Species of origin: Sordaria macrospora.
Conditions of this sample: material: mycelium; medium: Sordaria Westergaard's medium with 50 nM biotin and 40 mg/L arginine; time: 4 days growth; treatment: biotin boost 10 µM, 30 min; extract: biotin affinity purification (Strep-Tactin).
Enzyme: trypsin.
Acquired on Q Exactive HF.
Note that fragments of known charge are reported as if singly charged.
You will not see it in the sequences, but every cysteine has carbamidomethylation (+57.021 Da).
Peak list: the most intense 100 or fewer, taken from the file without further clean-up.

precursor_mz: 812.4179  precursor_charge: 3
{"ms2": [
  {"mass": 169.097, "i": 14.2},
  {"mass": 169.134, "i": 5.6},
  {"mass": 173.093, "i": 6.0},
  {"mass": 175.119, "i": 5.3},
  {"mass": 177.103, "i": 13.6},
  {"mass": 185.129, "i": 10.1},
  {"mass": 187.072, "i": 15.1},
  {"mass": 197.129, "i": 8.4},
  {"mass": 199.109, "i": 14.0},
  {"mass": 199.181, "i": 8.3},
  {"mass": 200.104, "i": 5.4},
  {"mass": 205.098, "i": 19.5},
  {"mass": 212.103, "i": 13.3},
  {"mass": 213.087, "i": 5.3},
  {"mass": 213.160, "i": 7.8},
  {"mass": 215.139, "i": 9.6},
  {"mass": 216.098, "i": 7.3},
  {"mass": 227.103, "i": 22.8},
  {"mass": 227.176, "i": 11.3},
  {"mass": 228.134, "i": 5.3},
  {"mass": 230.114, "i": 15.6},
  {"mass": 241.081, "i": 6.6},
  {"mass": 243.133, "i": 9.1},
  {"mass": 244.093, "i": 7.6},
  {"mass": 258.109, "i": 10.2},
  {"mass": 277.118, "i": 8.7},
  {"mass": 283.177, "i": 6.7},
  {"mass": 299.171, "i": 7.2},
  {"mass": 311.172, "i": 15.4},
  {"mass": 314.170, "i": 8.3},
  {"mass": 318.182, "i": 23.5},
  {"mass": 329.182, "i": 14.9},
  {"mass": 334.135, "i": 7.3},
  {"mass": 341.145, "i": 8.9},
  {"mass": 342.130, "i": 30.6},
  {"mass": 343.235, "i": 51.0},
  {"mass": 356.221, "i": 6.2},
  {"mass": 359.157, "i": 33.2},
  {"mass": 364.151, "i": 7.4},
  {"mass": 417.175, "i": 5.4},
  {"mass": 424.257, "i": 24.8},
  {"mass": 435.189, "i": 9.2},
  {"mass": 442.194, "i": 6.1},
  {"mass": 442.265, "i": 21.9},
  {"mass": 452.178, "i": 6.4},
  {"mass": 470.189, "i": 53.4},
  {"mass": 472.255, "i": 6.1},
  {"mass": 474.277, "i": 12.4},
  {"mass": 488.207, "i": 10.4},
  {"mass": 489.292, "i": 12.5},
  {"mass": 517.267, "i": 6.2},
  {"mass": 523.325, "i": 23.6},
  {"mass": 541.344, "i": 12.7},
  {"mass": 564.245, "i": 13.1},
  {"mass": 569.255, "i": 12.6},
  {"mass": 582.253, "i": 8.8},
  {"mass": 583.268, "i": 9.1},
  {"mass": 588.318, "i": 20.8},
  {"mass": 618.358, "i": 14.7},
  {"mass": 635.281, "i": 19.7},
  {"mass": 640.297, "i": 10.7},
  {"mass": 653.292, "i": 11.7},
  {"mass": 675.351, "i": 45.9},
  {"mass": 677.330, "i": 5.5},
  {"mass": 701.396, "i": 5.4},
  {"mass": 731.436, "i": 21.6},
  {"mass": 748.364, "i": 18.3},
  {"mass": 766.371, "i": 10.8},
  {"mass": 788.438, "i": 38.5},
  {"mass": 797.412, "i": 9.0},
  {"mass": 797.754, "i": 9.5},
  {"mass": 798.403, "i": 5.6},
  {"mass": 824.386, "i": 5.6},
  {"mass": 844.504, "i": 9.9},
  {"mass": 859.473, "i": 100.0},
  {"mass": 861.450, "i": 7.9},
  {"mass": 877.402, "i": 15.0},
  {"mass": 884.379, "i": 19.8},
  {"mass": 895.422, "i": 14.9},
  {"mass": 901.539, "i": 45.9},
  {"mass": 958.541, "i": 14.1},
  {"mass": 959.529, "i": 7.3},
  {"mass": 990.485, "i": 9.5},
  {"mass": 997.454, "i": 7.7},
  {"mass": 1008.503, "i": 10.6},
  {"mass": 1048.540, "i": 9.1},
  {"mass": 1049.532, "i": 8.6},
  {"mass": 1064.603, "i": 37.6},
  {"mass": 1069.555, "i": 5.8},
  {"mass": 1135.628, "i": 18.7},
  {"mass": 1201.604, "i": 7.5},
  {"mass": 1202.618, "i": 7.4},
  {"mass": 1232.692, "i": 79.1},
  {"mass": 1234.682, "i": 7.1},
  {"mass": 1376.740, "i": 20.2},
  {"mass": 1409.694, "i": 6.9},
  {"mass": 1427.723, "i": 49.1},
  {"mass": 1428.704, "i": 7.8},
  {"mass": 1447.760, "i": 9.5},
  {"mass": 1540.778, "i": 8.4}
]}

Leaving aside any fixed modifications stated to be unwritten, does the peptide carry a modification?
Nope.

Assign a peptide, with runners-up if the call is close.
ATFDFAIEIPEDQVALSNMPVK
Assignment confidence: high, 90%

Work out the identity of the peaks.
343.24 = y3, 474.28 = y4, 588.32 = y5, 675.35 = y6, 788.44 = y7, 859.47 = y8, 958.54 = y9, 1427.72 = y13, 173.09 = b2, 435.19 = b4, 582.25 = b5, 653.29 = b6, 766.37 = b7, 895.42 = b8, 1008.50 = b9, 417.18 = b4-H2O, 564.25 = b5-H2O, 635.28 = b6-H2O, 748.36 = b7-H2O, 877.40 = b8-H2O, 990.49 = b9-H2O, 299.17 = int(QVA), 314.17 = int(AIE), 342.13 = int(PED), 356.22 = int(IEI), 364.15 = int(TFD), 470.19 = int(PEDQ), 569.26 = int(PEDQV), 640.30 = int(PEDQVA)

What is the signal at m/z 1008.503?
The annotation at m/z 1008.503 is b9, which stands for the first 9 residues (ATFDFAIEI), charge 1+.

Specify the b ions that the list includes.
b2, b4, b5, b6, b7, b8 and b9.

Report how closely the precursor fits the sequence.
m/z (calc) = 812.4103; error = +9.4 ppm.

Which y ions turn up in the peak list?
y3, y4, y5, y6, y7, y8, y9 and y13.